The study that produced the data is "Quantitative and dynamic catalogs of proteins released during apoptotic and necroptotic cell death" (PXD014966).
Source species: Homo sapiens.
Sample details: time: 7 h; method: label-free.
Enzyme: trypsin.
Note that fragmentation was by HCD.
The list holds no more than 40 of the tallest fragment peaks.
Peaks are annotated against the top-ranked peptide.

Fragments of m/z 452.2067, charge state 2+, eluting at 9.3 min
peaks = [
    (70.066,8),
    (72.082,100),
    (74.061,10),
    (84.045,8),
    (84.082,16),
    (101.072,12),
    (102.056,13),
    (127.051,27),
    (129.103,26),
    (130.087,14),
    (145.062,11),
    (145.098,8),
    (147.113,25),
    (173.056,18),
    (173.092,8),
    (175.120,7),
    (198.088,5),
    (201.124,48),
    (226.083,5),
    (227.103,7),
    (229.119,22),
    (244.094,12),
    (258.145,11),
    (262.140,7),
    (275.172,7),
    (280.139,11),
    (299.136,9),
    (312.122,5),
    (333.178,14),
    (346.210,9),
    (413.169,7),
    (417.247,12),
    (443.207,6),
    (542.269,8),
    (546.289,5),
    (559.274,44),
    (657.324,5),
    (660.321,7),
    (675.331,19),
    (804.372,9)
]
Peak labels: 70.066 Imm-P, 74.061 Imm-T, 84.045 Imm-E-H2O, 84.082 Imm-K-NH3, 102.056 Imm-E, 129.103 y1-H2O, 130.087 y1-NH3, 145.062 a2, 147.113 y1, 173.056 b2, 226.083 b3-H2O, 244.094 b3, 258.145 y2-H2O, 280.139 y5++, 333.178 y3, 413.169 int(PEGE), 443.207 precursor-H2O++, 559.274 y5, 660.321 y6
ID: GDATPEGEK (confidence 99%)
Modifications: none
Error: +0.8 ppm
Share of listed intensity explained: 44%
Backbone bonds with an ion: 5 of 8
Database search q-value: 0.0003
Protein match: Hypoxia up-regulated protein 1 (HYOU1, Q9Y4L1)
Stretches of unproven order: G1-D2, P5-E6, G7-E8
Probable co-eluting peptide: VEEEAAQK (2+), giving 229.119 b2, 275.172 y2, 346.210 y3, 417.247 y4, 546.289 y5, 675.331 y6, 804.372 y7